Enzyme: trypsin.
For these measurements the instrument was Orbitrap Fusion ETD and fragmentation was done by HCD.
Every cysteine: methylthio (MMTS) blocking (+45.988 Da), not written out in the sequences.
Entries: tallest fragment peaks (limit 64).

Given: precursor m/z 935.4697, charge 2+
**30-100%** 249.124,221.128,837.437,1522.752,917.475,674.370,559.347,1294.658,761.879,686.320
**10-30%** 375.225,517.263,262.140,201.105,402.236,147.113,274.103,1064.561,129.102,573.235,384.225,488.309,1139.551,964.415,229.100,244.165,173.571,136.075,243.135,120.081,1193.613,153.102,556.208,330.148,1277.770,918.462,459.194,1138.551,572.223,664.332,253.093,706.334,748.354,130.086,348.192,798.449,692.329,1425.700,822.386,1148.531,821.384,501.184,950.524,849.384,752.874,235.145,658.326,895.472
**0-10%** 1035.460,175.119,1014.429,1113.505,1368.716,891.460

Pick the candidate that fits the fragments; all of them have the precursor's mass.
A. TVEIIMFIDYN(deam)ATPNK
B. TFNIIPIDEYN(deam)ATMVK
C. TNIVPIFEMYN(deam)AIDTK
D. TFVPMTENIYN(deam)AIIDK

TFVPMTENIYN(deam)AIIDK, option D. A count of matched b and y ions gives 1 for A, 3 for B, 1 for C and 16 for D.

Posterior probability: 0.99
Peaks accounted for: imm F = 120.081, y1-H2O = 129.102, y1-NH3 = 130.086, imm Y = 136.075, y1 = 147.113, internal PM-CO = 201.105, a2 = 221.128, internal PM = 229.100, b2 = 249.124, y2 = 262.140, internal PMT = 330.148, b3 = 348.192, y3 = 375.225, internal PMTE = 459.194, y4 = 488.309, y5 = 559.347, internal PMTEN = 573.235, y6 = 674.370, internal PMTENI = 686.320, y13-H2O^2 = 752.874, y13^2 = 761.879, y7 = 837.437, y8 = 950.524, y9 = 1064.561, y10 = 1193.613, y11 = 1294.658, y12 = 1425.700, y13 = 1522.752